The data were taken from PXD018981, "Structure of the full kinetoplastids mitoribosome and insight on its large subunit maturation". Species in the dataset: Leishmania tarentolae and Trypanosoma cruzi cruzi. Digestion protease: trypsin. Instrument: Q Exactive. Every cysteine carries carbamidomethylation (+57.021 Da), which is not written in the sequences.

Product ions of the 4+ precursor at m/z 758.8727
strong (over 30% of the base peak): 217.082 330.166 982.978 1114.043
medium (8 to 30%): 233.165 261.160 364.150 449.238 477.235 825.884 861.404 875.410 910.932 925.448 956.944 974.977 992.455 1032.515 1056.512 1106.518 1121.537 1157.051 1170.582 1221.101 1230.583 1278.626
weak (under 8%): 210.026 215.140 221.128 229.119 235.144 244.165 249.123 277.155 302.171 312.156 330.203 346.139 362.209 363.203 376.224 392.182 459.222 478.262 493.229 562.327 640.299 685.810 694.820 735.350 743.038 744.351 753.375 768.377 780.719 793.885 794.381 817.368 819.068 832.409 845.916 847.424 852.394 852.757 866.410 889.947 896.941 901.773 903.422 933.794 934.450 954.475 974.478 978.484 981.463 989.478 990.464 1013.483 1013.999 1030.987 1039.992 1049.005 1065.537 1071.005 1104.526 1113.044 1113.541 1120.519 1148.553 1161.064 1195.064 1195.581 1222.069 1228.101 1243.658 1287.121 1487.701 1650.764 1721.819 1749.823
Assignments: 244.165 is y2 +KP; 478.262 is y4 +YA; 889.947 is y15++; 954.475 is y16++ +E; 982.978 is y17++ +G; 1032.515 is y18++ +V; 1114.043 is y19++ +Y; 743.038 is y19+++; 1170.582 is y20++ +I; 780.719 is y20+++; 1228.101 is y21++ +D; 819.068 is y21+++; 1278.626 is y22++ +T; 852.757 is y22+++; 901.773 is y23+++ +F; 217.082 is b2 +SE; 330.166 is b3 +L; 477.235 is b4 +F; 852.394 is b22+++; 974.478 is y17-NH3++; 312.156 is b3-H2O; 459.222 is b4-H2O; 302.171 is a3; 449.238 is a4; 221.128 is internal-FT-CO; 229.119 is internal-DI; 233.165 is internal-LF-CO; 249.123 is internal-FT; 261.160 is internal-LF; 277.155 is internal-IY; 346.139 is internal-FTD-H2O; 362.209 is internal-LFT; 363.203 is internal-YAK; 364.150 is internal-FTD; 376.224 is internal-IYV; 392.182 is internal-DIY; 493.229 is internal-TDIY
Best candidate: SELFTDIYVGEQYEHRTTQGTVYAKP (prob. 0.99)
Modified residues: none | Chemical formula: C136H202N34O45 | Monoisotopic mass: 3031.4563 Da | Error: +1.8 ppm | Bond coverage: 12 of 25 | Measured neutral mass: 3031.462 Da | Stretches of unproven order: S1-E2, Q12-V22, Y23-A24, K25-P26